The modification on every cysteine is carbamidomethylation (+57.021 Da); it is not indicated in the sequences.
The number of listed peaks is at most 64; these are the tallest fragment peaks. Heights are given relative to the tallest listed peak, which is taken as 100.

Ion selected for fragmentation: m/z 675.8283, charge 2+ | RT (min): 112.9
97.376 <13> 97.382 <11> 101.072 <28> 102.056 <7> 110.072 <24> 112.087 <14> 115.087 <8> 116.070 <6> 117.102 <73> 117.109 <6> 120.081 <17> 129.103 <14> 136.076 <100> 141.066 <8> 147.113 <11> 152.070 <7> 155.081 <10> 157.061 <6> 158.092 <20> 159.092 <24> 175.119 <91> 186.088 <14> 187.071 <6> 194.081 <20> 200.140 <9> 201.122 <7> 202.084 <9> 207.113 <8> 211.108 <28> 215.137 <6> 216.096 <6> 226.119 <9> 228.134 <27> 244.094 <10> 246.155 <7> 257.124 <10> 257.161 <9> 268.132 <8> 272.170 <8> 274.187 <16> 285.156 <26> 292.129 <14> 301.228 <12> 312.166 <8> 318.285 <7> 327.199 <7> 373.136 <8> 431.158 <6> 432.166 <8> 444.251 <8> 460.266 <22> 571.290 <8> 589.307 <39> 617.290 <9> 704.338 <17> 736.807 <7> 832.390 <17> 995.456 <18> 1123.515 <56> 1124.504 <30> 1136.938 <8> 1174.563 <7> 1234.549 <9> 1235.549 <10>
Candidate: VQGAYQDEWVR
How sure: almost certain
Modified residues: none
Error: +4.2 ppm
Intensity explained: 62%
Cleavages seen: 9 of 10
Cleavage: one end was not made by the enzyme
Residues the ladder does not order: V1-Q2
Annotation:
97.376 <13>[?] 97.382 <11>[?] 101.072 <28>[immonium Q] 102.056 <7>[immonium E] 110.072 <24>[?] 112.087 <14>[immonium R-NH3] 115.087 <8>[?] 116.070 <6>[?] 117.102 <73>[?] 117.109 <6>[?] 120.081 <17>[?] 129.103 <14>[?] 136.076 <100>[immonium Y] 141.066 <8>[?] 147.113 <11>[?] 152.070 <7>[?] 155.081 <10>[?] 157.061 <6>[?] 158.092 <20>[y1-NH3+] 159.092 <24>[immonium W] 175.119 <91>[y1+] 186.088 <14>[internal-QG] 187.071 <6>[?] 194.081 <20>[?] 200.140 <9>[a2+] 201.122 <7>[?] 202.084 <9>[?] 207.113 <8>[?] 211.108 <28>[b2-NH3+] 215.137 <6>[?] 216.096 <6>[internal-QD-CO] 226.119 <9>[?] 228.134 <27>[b2+] 244.094 <10>[internal-QD] 246.155 <7>[?] 257.124 <10>[internal-QGA] 257.161 <9>[a3+] 268.132 <8>[b3-NH3+] 272.170 <8>[?] 274.187 <16>[y2+] 285.156 <26>[b3+] 292.129 <14>[internal-YQ] 301.228 <12>[?] 312.166 <8>[?] 318.285 <7>[?] 327.199 <7>[?] 373.136 <8>[internal-QDE] 431.158 <6>[internal-DEW] 432.166 <8>[?] 444.251 <8>[?] 460.266 <22>[y3+] 571.290 <8>[?] 589.307 <39>[y4+] 617.290 <9>[y10-H2O++] 704.338 <17>[y5+] 736.807 <7>[?] 832.390 <17>[y6+] 995.456 <18>[y7+] 1123.515 <56>[y9+] 1124.504 <30>[?] 1136.938 <8>[?] 1174.563 <7>[?] 1234.549 <9>[y10-NH3+] 1235.549 <10>[y10-NH3+ isotope]

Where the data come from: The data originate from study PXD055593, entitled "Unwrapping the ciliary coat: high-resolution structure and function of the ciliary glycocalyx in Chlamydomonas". The sample derives from Chlamydomonas reinhardtii. Sample conditions: strain: M32; genotype: wild type; material: isolated cilia. The sample was digested using trypsin. Note that the data were acquired on Q Exactive HF with HCD fragmentation.